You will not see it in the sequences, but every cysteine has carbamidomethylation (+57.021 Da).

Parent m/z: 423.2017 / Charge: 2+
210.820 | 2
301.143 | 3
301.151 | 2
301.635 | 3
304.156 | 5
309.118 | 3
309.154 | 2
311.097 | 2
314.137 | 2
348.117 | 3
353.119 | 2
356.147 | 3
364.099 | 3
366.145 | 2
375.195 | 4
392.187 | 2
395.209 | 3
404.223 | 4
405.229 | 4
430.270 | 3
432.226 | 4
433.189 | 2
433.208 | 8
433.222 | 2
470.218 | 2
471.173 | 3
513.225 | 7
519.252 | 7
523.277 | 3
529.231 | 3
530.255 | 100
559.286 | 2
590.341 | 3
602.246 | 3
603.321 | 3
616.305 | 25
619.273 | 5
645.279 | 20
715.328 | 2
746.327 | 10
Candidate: VTDPEER
Confidence in the match: 99%
Modified residues: none
Formula: C34H56N10O15
Theoretical neutral mass: 844.3927 Da
Precursor mass error: -4.5 ppm
Backbone bonds with an ion: 5 of 6
Protein: ATP-dependent Clp protease ATP-binding subunit ClpX (clpX, B8GX14)
Protein's organism: Caulobacter vibrioides
Measured neutral mass: 844.389 Da
Annotated peaks: 304.156 y2, 314.137 y5-H2O²⁺, 433.208 y3, 471.173 internal-DPEE, 513.225 y4-NH3, 530.255 y4, 645.279 y5, 746.327 y6

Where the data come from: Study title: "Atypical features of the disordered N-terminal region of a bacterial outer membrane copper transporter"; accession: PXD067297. The material is from Caulobacter vibrioides NA1000. Conditions of this sample: strain: NA1000; medium: PYE. Cleaved with trypsin. For these measurements the instrument was timsTOF Pro.